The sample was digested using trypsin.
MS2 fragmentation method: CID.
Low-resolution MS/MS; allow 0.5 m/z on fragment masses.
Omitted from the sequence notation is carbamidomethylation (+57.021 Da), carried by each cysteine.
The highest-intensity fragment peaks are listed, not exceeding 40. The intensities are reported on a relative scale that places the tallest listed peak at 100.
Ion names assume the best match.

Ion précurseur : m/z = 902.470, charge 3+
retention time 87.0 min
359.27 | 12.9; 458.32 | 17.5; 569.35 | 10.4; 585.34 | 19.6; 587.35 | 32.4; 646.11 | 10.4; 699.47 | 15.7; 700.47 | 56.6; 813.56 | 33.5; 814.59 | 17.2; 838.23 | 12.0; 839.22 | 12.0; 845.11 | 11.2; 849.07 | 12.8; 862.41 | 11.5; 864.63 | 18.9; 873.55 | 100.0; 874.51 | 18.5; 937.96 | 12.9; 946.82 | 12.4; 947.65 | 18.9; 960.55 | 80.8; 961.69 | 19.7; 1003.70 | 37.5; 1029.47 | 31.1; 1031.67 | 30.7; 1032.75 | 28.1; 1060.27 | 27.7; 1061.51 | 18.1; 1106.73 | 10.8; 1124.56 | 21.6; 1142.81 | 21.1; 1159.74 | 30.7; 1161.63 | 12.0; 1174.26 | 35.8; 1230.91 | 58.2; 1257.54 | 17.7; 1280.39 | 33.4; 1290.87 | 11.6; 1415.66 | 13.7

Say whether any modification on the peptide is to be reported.
Negative.

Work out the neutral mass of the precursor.
Result 2704.388 Da; calc: (m/z − 1.00728) × 3.

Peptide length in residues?
25 residues.

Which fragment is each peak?
y3 at 359.27, y4 at 458.32, y5 at 587.35, y6 at 700.47, y7 at 813.56, y8 at 960.55, y9 at 1031.67, y10 at 1159.74, y11 at 1290.87, y11^2+ at 646.11, b6 at 585.34, b10 at 1029.47, b12 at 1257.54, b14 at 1415.66, b16^2+ at 838.23, b17^2+ at 873.55, b18^2+ at 946.82, b19^2+ at 1003.70, b20^2+ at 1060.27, b22^2+ at 1174.26, b23^2+ at 1230.91, b24^2+ at 1280.39, y5-H2O at 569.35, b14-H2O^2+ at 699.47, b17-H2O^2+ at 864.63, b18-H2O^2+ at 937.96, b11-H2O or b21^2+ at 1124.56, y7 M+1 at 814.59, y8 M+1 at 961.69

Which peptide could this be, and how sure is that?
LDEAGVTDEVLDSAMQAFLLEVIVK [confident]

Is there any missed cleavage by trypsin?
No, none.